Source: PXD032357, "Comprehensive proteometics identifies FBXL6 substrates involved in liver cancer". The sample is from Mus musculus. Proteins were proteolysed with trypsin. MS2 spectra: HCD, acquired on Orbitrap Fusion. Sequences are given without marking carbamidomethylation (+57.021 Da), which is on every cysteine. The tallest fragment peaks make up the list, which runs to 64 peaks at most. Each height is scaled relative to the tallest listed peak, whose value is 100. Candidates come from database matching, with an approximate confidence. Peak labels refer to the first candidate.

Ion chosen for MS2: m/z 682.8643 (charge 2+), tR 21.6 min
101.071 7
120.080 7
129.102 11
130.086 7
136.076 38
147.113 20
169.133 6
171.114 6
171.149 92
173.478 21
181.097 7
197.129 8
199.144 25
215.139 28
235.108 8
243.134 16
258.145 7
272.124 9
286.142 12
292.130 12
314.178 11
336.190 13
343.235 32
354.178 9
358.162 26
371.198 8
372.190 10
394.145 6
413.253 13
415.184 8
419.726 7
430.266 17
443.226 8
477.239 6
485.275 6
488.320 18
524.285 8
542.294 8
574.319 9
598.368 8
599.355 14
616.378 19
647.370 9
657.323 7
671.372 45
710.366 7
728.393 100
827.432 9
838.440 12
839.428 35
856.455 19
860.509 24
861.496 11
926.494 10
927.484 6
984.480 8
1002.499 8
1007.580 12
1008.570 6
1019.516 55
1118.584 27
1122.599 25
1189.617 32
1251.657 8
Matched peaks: 147.113 y(1) +K, 488.320 y(3) +K[GG]V, 616.378 y(4) +Q, 860.509 y(6) +MI, 1007.580 y(7) +F, 1122.599 y(8) +D, 1251.657 y(9) +E, 243.134 b(2) +LE, 358.162 b(3) +D, 129.102 y(1)-H2O, 130.086 y(1)-NH3, 598.368 y(4)-H2O, 599.355 y(4)-NH3, 215.139 a(2), 394.145 int DFM, 101.071 Q immonium, 120.080 F immonium
Ranking:
1. LEDFMIQK[GG]VK - very strong
Theoretical neutral mass: 1363.7170 Da
Residues whose order the peaks leave open: M5-I6, K8-V9